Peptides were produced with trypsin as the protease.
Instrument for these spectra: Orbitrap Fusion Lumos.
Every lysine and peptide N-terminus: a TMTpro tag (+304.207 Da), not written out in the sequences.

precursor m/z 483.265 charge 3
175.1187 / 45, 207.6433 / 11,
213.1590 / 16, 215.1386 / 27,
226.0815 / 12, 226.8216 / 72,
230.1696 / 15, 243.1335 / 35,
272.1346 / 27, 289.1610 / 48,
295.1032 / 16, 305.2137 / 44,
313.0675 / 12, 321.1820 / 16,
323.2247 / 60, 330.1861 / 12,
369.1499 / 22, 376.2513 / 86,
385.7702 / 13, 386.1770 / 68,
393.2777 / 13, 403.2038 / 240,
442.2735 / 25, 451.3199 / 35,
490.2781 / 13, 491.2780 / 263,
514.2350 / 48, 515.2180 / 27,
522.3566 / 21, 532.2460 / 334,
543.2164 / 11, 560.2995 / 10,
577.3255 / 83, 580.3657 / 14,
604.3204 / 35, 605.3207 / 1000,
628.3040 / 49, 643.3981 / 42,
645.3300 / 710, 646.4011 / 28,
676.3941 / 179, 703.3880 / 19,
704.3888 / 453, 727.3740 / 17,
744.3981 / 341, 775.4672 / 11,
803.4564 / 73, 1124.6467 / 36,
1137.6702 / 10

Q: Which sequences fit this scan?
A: ADNVVLENGGR
Confidence: 0.99

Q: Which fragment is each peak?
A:
175.12 → y1
289.16 → y3
403.20 → y4
532.25 → y5
645.33 → y6
744.40 → y7
376.25 → b1
491.28 → b2
605.32 → b3
704.39 → b4
803.46 → b5
272.13 → y3-NH3
386.18 → y4-NH3
514.24 → y5-H2O
515.22 → y5-NH3
628.30 → y6-NH3
727.37 → y7-NH3
577.33 → a3
676.39 → a4
775.47 → a5
213.16 → internal-VL
215.14 → internal-LE-CO
243.13 → internal-LE
305.21 → cleaved tag

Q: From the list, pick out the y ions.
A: y1, y3, y4, y5, y6 and y7.

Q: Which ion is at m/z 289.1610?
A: It is y3 at m/z 289.1610: the last 3 residues (GGR), charge 1+.

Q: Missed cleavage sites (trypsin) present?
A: No site was missed.